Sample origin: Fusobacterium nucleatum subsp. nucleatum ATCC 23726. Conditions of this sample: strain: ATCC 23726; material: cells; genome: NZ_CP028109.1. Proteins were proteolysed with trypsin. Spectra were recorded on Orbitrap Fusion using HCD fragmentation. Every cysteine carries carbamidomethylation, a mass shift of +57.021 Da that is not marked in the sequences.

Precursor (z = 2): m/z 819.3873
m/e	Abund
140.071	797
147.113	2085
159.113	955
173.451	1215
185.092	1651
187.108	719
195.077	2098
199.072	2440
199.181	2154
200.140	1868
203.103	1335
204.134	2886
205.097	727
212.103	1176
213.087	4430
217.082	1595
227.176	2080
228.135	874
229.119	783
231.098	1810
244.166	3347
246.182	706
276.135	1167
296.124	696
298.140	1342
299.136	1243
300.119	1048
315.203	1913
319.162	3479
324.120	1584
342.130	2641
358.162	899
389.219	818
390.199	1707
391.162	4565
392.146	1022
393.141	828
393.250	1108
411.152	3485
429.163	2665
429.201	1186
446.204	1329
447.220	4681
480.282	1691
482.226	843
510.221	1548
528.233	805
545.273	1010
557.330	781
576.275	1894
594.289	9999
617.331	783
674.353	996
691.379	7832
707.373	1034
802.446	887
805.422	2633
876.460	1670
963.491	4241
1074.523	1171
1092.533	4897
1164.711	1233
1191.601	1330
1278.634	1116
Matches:
1) ETESVESANPNSFVK: almost certain, 99%
Modifications: none | Calculated monoisotopic mass: 1636.7580 Da | Precursor error: +1.2 ppm | Intensity explained: 39% | Protein: Peptidase, U32 family (yegQ, D5RCV1) | Position in protein: 379-393 | Residues the ladder does not order: E1-T2, P10-N11
Labelled peaks: y6 at 691.379; y10 at 1092.533; b2-H2O at 213.087; y9 at 963.491; b4-H2O at 429.163; b3-H2O at 342.130; y7 at 805.422; y1 at 147.113; b2 at 231.098; y4 at 480.282; y8 at 876.460; a2 at 203.103; y11 at 1191.601; PNSF internal at 446.204; PNS internal at 299.136; y10-H2O at 1074.523; y12 at 1278.634; y3 at 393.250; PNSFV internal at 545.273; y6-NH3 at 674.353; b5-H2O at 528.233; y2 at 246.182